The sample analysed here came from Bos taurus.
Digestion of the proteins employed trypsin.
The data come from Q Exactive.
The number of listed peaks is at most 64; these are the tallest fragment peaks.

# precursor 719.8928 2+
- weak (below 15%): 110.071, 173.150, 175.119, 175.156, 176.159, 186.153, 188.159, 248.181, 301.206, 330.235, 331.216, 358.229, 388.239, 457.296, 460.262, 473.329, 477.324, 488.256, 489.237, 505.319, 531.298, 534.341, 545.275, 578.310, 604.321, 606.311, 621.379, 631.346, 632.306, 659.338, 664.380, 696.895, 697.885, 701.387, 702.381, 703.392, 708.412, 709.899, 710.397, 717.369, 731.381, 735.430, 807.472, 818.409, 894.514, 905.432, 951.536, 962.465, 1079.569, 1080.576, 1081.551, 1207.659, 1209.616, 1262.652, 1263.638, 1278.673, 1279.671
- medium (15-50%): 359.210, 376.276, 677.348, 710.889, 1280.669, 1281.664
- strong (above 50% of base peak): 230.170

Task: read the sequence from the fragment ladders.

The precursor m/z of 719.8928 at charge 2+ translates to a neutral mass of 1437.771 Da.

Starting from water plus a proton (19.018), the y series reads from the C-terminus:
y1 376.276: +357.258 = K(+229.16)
y2 477.324: +101.048 = T
y3 534.341: +57.017 = G
y4 621.379: +87.038 = S
y5 708.412: +87.033 = S
y6 807.472: +99.060 = V
y7 894.514: +87.042 = S
y8 951.536: +57.022 = G
y9 1080.576: +129.040 = E
Remainder from the last y ion to MH+: 358.20 = E with the terminal +229.16

Reading the b ions from the N-terminus, with a proton (1.007) as the start:
b1 359.210: +358.203 = E with the terminal +229.16
b2 488.256: +129.046 = E
b3 545.275: +57.019 = G
b4 632.306: +87.031 = S
b5 731.381: +99.075 = V
b6 818.409: +87.028 = S
b7 905.432: +87.023 = S
b8 962.465: +57.033 = G
From the last b ion up to MH+ less water: 458.30 = a mass that would fit K(+229.16) + T

Matched to [TMT6plex]-EEGSVSSGTK[TMT6plex], 1437.772 Da calc.

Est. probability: 99%
Peak assignments: 230.170 whole tag, 331.216 a1, 359.210 b1, 376.276 y1, 460.262 a2, 477.324 y2, 488.256 b2, 534.341 y3, 545.275 b3, 621.379 y4, 632.306 b4, 708.412 y5, 710.889 precursor-H2O^2, 731.381 b5, 807.472 y6, 818.409 b6, 894.514 y7, 905.432 b7, 951.536 y8, 962.465 b8, 1080.576 y9